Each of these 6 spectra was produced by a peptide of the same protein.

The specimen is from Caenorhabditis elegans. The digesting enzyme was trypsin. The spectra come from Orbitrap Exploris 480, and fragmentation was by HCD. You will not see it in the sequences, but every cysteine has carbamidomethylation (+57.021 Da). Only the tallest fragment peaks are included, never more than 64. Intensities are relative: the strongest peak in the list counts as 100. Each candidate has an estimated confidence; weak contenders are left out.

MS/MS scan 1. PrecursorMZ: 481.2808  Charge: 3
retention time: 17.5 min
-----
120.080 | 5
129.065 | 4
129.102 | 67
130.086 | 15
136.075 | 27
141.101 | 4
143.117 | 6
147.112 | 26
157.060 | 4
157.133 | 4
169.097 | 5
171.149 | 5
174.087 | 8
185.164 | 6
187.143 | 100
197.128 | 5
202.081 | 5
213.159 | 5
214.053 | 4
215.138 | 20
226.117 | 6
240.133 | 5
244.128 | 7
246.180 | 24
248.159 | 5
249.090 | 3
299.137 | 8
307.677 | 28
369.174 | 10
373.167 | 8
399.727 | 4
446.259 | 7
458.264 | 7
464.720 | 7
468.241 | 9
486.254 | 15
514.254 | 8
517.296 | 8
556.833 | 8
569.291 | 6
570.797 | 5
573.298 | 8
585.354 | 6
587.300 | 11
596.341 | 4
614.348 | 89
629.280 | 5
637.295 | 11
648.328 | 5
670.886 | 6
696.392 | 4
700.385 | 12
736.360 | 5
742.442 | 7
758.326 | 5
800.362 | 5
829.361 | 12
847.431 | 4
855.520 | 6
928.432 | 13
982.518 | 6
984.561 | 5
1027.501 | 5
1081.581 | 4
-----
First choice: TIDKEIKPAAEVK (prob. 99%)
Fragment ions: y1 +K = 147.112, y2 +V = 246.180, y4 +AE = 446.259, y5 +A = 517.296, y6 +P = 614.348, y6++ = 307.677, y7 +K = 742.442, y8 +I = 855.520, y9 +E = 984.561, y10++ +K = 556.833, y12++ +ID = 670.886, b2 +TI = 215.138, b5 +DKE = 587.300, b6 +I = 700.385, y1-H2O = 129.102, y1-NH3 = 130.086, y6-H2O = 596.341, b2-H2O = 197.128, b5-H2O = 569.291, a2 = 187.143, PA-CO internal = 141.101, PA internal = 169.097, PAA internal = 240.133, DK internal = 244.128, PAAE internal = 369.174, DKE internal = 373.167, PAAEV internal = 468.241, IDKE internal = 486.254

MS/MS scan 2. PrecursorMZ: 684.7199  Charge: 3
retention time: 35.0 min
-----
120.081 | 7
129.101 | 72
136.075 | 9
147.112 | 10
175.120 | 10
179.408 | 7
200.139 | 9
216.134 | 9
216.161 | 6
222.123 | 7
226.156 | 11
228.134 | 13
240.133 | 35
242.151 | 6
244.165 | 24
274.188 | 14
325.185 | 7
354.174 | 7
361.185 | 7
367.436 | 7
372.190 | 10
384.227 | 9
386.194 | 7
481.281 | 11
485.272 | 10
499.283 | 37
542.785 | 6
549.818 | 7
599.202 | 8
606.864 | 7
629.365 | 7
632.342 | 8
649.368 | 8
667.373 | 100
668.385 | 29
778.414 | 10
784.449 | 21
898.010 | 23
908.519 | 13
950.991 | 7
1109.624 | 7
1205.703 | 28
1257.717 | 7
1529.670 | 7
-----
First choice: EKNIFSKPSILQPAPGTPK (prob. 99%)
Fragment ions: y1 +K = 147.112, y2 +P = 244.165, y5 +PGT = 499.283, y7 +PA = 667.373, y9 +LQ = 908.519, y12 +PSI = 1205.703, y15++ +FSK = 784.449, y17++ +NI = 898.010, b3 +EKN = 372.190, b4 +I = 485.272, b5 +F = 632.342, b11 = 1257.717, b11++ = 629.365, y1-H2O = 129.101, y2-H2O = 226.156, y4-H2O = 384.227, y5-H2O = 481.281, y7-H2O = 649.368, y7-H2O++ = 325.185, y8-NH3 = 778.414, b2-H2O = 240.133, b3-H2O = 354.174, NI-CO internal = 200.139, SK internal = 216.134, NI internal = 228.134, LQ internal = 242.151, Imm-F = 120.081

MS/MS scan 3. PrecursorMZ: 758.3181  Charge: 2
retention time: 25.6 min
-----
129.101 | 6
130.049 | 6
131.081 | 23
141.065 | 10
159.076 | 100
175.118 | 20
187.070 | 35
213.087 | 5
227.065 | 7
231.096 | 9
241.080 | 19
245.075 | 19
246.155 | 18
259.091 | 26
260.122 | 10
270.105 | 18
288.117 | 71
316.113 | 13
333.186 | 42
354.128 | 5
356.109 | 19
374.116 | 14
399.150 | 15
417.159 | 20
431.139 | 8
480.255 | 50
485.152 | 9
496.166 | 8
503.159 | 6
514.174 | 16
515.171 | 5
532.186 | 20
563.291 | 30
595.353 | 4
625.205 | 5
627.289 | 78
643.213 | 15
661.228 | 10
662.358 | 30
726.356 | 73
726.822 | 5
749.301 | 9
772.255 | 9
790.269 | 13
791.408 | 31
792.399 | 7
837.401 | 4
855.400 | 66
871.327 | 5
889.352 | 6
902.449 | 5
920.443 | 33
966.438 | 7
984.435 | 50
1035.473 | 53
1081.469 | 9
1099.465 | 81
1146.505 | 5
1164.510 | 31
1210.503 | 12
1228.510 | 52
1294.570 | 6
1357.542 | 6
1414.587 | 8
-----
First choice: TGEEDEEVM[Oxidation]FSAR (prob. 99%)
Fragment ions: y1 +R = 175.118, y2 +A = 246.155, y3 +S = 333.186, y4 +F = 480.255, y5 +M[Oxidation] = 627.289, y6 +V = 726.356, y7 +E = 855.400, y8 +E = 984.435, y9 +D = 1099.465, y10 +E = 1228.510, y11 +E = 1357.542, b2 +TG = 159.076, b3 +E = 288.117, b4 +E = 417.159, b5 +D = 532.186, b6 +E = 661.228, b7 +E = 790.269, y5-CH4SO = 563.291, y6-CH4SO = 662.358, y8-CH4SO = 920.443, y8-H2O = 966.438, y9-CH4SO = 1035.473, y10-CH4SO = 1164.510, y10-H2O = 1210.503, b2-H2O = 141.065, b3-H2O = 270.105, b4-H2O = 399.150, b5-H2O = 514.174, b6-H2O = 643.213, b7-H2O = 772.255, b8-H2O = 871.327, a2 = 131.081, a3 = 260.122, precursor-H2O++ = 749.301, GE internal = 187.070, ED-H2O internal = 227.065, EE-CO internal = 231.096, EE-H2O internal = 241.080, ED internal = 245.075, EE internal = 259.091, GEE internal = 316.113, EED-H2O internal = 356.109, EED internal = 374.116, GEED internal = 431.139, EEDE internal = 503.159

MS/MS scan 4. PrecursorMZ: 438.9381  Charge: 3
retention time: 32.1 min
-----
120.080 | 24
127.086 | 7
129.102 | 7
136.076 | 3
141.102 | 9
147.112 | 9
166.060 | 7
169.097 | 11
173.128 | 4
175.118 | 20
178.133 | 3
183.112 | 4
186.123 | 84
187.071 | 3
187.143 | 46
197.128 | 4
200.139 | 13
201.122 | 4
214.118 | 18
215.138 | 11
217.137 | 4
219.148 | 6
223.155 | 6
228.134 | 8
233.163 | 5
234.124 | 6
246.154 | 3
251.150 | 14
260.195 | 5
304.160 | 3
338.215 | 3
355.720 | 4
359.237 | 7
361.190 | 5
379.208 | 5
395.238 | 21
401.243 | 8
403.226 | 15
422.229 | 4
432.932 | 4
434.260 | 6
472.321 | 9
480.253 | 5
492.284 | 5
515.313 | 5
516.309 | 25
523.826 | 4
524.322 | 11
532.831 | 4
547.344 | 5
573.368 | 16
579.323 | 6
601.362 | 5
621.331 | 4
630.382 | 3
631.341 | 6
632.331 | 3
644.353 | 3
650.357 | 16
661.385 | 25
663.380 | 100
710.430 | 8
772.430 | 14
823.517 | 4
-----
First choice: LHQIIHTLLAR (prob. 99%)
Fragment ions: y1 +R = 175.118, y2 +A = 246.154, y3 +L = 359.237, y4 +L = 472.321, y5 +T = 573.368, y6 +H = 710.430, y6++ = 355.720, y7 +I = 823.517, y9++ +QI = 532.831, y10++ +H = 601.362, y10+++ = 401.243, b2 +LH = 251.150, b3 +Q = 379.208, b4 +I = 492.284, y9-H2O++ = 523.826, y9-NH3++ = 524.322, a2 = 223.155, precursor-H2O+++ = 432.932

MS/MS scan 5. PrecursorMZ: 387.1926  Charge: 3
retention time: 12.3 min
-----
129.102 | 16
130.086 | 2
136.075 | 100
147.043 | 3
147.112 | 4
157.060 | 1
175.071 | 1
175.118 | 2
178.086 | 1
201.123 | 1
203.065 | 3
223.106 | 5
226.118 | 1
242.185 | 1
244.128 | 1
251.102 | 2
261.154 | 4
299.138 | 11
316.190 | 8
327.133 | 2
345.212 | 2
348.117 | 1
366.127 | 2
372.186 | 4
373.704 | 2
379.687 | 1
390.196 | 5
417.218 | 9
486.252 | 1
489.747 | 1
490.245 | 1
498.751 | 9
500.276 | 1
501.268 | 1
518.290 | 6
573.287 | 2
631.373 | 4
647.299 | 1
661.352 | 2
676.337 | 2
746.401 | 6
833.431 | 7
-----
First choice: YYSDLKENK (prob. 99%)
Fragment ions: y1 +K = 147.112, y2 +N = 261.154, y3 +E = 390.196, y4 +K = 518.290, y5 +L = 631.373, y5++ = 316.190, y6 +D = 746.401, y6++ = 373.704, y7 +S = 833.431, y7++ = 417.218, y8++ +Y = 498.751, b2 +YY = 327.133, y1-H2O = 129.102, y1-NH3 = 130.086, y2-NH3 = 244.128, y3-H2O = 372.186, y4-H2O = 500.276, y4-NH3 = 501.268, y8-H2O++ = 489.747, a2 = 299.138, SD-CO internal = 175.071, SD internal = 203.065, YS-CO internal = 223.106, LK internal = 242.185, YS internal = 251.102, YSD-H2O internal = 348.117, YSD internal = 366.127, DLKE internal = 486.252, Imm-Y = 136.075

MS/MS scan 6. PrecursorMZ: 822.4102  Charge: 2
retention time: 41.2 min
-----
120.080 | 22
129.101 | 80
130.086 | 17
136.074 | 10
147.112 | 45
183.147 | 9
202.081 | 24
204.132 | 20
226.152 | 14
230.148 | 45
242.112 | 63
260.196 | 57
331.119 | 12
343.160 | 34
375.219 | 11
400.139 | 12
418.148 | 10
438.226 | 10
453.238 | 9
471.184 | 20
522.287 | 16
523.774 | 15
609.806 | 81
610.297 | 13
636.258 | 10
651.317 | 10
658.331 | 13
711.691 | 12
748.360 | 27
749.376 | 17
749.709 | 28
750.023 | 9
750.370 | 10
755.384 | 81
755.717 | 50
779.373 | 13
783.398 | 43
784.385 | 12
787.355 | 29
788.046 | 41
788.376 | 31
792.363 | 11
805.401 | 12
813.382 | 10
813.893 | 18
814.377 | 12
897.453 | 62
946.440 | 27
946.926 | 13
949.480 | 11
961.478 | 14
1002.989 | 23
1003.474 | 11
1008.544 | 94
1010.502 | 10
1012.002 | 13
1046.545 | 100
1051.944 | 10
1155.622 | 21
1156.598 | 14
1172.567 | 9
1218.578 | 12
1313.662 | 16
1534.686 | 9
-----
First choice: NSESAFPKPTFSFGK (prob. 99%)
Fragment ions: y1 +K = 147.112, y2 +G = 204.132, y4 +SF = 438.226, y7 +PTF = 783.398, y9 +PK = 1008.544, y10 +F = 1155.622, b2 +NS = 202.081, b3 +E = 331.119, b4 +S = 418.148, b6 +AF = 636.258, y1-H2O = 129.101, y1-NH3 = 130.086, b4-H2O = 400.139, b5-H2O = 471.184, precursor-NH3++ = 813.893, Imm-F = 120.080

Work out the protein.
Nuclear Pore complex Protein (npp-9, Q86G90).

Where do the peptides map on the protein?
LHQIIHTLLAR (76-86), TIDKEIKPAAEVK (421-433), EKNIFSKPSILQPAPGTPK (493-511), NSESAFPKPTFSFGK (631-645), TGEEDEEVMFSAR (764-776), YYSDLKENK (782-790).

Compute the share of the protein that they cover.
80 of its 884 residues (9%).